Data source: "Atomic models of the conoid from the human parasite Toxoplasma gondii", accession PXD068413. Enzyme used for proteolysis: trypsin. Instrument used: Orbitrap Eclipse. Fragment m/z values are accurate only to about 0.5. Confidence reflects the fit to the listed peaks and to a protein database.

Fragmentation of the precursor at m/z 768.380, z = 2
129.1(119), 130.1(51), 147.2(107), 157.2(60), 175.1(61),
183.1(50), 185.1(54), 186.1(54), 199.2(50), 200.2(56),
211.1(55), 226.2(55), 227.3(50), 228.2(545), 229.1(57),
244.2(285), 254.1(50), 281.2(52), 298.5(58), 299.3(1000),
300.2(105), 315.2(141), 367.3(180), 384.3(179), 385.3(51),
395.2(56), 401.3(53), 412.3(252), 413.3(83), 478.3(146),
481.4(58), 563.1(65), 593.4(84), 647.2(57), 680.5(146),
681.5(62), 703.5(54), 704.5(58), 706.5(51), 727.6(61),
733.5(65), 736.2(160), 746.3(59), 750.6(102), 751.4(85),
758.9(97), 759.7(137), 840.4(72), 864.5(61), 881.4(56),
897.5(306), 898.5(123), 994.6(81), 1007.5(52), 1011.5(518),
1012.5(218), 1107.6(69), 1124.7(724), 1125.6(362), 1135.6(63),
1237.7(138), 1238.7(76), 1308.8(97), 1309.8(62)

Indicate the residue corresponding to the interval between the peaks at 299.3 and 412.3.
Subtraction gives 113.0, which matches the residue mass of leucine or isoleucine (L/I) (113.1).

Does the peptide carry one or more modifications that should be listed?
Yes. To report: carbamidomethylation on C8.

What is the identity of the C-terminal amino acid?
Residue: lysine (K).

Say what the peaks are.
129.1	y1-H2O
147.2	y1
200.2	a2
211.1	b2-NH3
226.2	y2-H2O
228.2	b2
244.2	y2
281.2	b3-H2O
299.3	b3
315.2	y3
384.3	a4
395.2	b4-NH3
412.3	b4
413.3	b4+i
478.3	y4
563.1	y10^2
593.4	y5
680.5	y6
681.5	y6+i
759.7	precursor-H2O^2
840.4	y7
897.5	y8
898.5	y8+i
994.6	y9-NH3
1011.5	y9
1012.5	y9+i
1107.6	y10-NH3
1124.7	y10
1125.6	y10+i
1237.7	y11
1238.7	y11+i
1308.8	y12
1309.8	y12+i

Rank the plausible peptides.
{"LNAILNGC(cam)SDYAPK": "near certain"}

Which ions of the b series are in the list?
b2, b3 and b4.